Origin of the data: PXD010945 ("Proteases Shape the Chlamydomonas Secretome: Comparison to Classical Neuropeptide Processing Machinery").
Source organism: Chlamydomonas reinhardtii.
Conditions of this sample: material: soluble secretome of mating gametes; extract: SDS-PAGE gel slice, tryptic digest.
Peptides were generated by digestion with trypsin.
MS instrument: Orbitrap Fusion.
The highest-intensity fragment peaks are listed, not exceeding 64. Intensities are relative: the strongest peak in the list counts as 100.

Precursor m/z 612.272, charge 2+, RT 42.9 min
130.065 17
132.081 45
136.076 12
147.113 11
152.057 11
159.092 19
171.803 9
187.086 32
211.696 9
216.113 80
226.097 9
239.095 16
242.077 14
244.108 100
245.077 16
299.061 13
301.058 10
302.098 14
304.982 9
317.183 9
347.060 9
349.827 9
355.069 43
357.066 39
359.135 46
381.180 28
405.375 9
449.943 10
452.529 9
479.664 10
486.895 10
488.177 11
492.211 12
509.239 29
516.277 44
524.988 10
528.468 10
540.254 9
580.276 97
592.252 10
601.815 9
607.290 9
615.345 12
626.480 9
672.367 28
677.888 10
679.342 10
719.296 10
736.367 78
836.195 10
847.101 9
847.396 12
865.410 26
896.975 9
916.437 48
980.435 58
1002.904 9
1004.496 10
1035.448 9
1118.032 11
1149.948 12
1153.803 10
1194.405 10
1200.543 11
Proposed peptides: {"GWDEGVAQM(ox)SK": 0.99}
Mods: oxidation on M9; Calculated mass: 1222.5288 Da; Matched intensity: 60%; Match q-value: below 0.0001; Neutral mass: 1222.529 Da; Stretches of unproven order: G1-W2, M9-S10
Fragment matches:
130.065 17 n/a
132.081 45 n/a
136.076 12 n/a
147.113 11 y1
152.057 11 n/a
159.092 19 imm W
171.803 9 n/a
187.086 32 n/a
211.696 9 n/a
216.113 80 a2
226.097 9 b2-H2O
239.095 16 n/a
242.077 14 n/a
244.108 100 b2
245.077 16 int DE
299.061 13 n/a
301.058 10 n/a
302.098 14 int DEG
304.982 9 n/a
317.183 9 y3-CH4SO
347.060 9 n/a
349.827 9 n/a
355.069 43 n/a
357.066 39 n/a
359.135 46 b3
381.180 28 y3
405.375 9 n/a
449.943 10 n/a
452.529 9 n/a
479.664 10 n/a
486.895 10 n/a
488.177 11 b4
492.211 12 y4-NH3
509.239 29 y4
516.277 44 y5-CH4SO
524.988 10 n/a
528.468 10 n/a
540.254 9 n/a
580.276 97 y5
592.252 10 n/a
601.815 9 n/a
607.290 9 n/a
615.345 12 y6-CH4SO
626.480 9 n/a
672.367 28 y7-CH4SO
677.888 10 n/a
679.342 10 y6
719.296 10 n/a
736.367 78 y7
836.195 10 n/a
847.101 9 n/a
847.396 12 y8-H2O
865.410 26 y8
896.975 9 n/a
916.437 48 y9-CH4SO
980.435 58 y9
1002.904 9 n/a
1004.496 10 n/a
1035.448 9 n/a
1118.032 11 n/a
1149.948 12 n/a
1153.803 10 n/a
1194.405 10 n/a
1200.543 11 n/a